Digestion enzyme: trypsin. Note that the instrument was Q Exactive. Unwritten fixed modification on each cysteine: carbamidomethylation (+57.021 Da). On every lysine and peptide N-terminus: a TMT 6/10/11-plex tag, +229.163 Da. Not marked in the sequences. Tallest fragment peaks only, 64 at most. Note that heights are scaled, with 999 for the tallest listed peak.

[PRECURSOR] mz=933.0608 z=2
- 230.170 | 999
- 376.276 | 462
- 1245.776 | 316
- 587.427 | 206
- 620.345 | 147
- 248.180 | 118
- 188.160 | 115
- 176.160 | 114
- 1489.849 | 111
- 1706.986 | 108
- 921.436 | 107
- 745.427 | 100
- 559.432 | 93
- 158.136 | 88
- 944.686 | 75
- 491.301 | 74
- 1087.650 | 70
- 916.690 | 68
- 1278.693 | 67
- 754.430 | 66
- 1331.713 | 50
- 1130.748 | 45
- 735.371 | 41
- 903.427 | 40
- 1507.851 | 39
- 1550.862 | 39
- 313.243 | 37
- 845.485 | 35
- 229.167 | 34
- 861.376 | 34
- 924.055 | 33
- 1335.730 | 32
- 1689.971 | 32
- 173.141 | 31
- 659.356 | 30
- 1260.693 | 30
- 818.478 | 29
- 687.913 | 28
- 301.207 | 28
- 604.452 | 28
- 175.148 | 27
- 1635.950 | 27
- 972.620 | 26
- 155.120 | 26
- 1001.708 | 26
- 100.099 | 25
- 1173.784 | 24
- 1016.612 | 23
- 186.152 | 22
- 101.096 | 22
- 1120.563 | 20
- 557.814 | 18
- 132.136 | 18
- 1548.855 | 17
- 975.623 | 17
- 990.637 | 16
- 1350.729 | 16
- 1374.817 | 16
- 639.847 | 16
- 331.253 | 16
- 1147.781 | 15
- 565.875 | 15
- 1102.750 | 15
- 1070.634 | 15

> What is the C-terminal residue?
Residue: lysine (K).

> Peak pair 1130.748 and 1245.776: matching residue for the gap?
The gap amounts to 115.028; the matching residue is aspartate (D) at residue mass 115.027.

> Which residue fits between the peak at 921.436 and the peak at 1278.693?
Gap 357.257: lysine (K) with a TMT 6/10/11-plex tag, residue mass 357.258.

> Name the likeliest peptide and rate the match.
KKGEDEDK
Est. probability: 0.99

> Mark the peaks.
230.170 cleaved tag, 376.276 y1, 491.301 y2, 559.432 a1, 565.875 b4^2+, 587.427 b1, 620.345 y3, 639.847 y7^2+, 659.356 int(KGED), 687.913 b6^2+, 735.371 y4, 745.427 b7^2+, 903.427 y6-H2O, 916.690 a2, 921.436 y6, 924.055 precursor-H2O^2+, 944.686 b2, 1001.708 b3, 1102.750 a4, 1130.748 b4, 1245.776 b5, 1260.693 y7-H2O, 1278.693 y7, 1374.817 b6, 1489.849 b7

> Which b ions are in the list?
b1, b2, b3, b4, b5, b6 and b7.

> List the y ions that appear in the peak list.
y1, y2, y3, y4, y6 and y7.